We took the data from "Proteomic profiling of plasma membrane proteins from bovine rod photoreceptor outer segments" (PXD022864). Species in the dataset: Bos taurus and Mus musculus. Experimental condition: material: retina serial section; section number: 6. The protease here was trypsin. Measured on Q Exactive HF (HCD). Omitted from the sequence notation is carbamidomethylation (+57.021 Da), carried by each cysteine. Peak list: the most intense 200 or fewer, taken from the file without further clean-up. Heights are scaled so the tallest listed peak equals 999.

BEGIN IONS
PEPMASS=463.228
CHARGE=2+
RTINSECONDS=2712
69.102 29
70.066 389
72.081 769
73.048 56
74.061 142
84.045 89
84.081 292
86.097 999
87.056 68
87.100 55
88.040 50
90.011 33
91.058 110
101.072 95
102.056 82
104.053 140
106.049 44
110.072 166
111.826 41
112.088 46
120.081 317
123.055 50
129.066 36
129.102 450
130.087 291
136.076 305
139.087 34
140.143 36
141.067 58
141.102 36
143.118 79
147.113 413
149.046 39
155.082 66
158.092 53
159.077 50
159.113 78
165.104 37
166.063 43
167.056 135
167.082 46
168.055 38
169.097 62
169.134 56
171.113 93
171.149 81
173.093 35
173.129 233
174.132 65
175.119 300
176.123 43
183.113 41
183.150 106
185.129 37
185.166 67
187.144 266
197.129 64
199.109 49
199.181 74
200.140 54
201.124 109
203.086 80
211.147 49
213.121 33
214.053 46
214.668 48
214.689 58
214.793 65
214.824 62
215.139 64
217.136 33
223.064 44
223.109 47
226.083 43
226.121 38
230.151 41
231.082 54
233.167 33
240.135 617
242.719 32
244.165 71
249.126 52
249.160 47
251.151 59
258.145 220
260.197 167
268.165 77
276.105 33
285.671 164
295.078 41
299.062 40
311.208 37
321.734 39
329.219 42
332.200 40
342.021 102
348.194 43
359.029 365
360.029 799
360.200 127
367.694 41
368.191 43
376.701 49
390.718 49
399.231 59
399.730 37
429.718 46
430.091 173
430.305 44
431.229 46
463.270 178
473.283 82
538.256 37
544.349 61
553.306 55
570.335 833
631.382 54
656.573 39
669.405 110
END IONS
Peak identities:
| m/z | ion |
|---|---|
| 147.113 | y1 |
| 260.197 | y2 |
| 430.305 | y4 |
| 544.349 | y5 |
| 631.382 | y6 |
| 295.078 | b2 |
| 129.102 | y1-H2O |
| 130.087 | y1-NH3 |
| 231.082 | b2-CH4SO |
| 431.229 | prec-CH4SO++ |
| 84.081 | K-NH3 immonium |
| 86.097 | L/I immonium |
| 87.056 | N immonium |
| 104.053 | M immonium |
| 87.100 | L/I immonium isotope |
Shortlist:
* M[+15.9949]M[+15.9949]SNGILK (confidence 0.99)
Elemental formula: C37H68N10O13S2
Theoretical neutral mass: 924.4409 Da
Intensity explained: 22%
Precursor neutral mass: 924.441 Da
Stretches of unproven order: G5-I6
Probably co-isolated: ASVVPLGAGR/2 at m/z 463.77, with b2 159.077, y1 175.119, b3 258.145, y4 360.200, y5 473.283, y6 570.335, y7 669.405